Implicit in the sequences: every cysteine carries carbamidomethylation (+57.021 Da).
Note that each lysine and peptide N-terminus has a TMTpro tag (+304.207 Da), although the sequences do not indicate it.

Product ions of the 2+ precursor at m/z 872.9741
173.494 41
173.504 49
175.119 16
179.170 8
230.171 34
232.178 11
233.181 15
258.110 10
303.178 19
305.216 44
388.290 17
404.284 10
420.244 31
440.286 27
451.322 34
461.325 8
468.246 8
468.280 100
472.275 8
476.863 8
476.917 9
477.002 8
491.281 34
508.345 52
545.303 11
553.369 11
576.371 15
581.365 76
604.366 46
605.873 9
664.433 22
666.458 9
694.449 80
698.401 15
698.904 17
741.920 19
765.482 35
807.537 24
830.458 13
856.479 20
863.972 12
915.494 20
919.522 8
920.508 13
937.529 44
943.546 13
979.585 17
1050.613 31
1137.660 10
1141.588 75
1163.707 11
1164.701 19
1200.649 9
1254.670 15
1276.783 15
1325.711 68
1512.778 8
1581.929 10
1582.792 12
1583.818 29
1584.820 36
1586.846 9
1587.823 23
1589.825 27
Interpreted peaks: 175.119 y1; 258.110 int(EAG); 303.178 y3; 305.216 whole tag; 420.244 b1; 468.246 int(PELQ); 491.281 b2; 545.303 y5; 576.371 a3; 604.366 b3; 830.458 b5; 863.972 prec-H2O^2+; 915.494 y8; 943.546 b6; 1141.588 y10; 1200.649 b8; 1254.670 y11; 1325.711 y12
Call: DALPELQELEAGR, 0.99
Mods: only the fixed ones; Precursor mass error: +0.5 ppm; Matched intensity: 29%; Cleavages seen: 8 of 12; From protein: Ribosome biogenesis protein SLX9 homolog (Slx9, P58468); Stretches of unproven order: P4-E5, Q7-E8, L9-E10, A11-G12

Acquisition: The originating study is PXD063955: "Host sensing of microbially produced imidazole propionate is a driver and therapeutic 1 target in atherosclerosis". Derived from Mus musculus. The proteins underwent trypsin digestion. MS/MS on Orbitrap Fusion, fragmentation by HCD.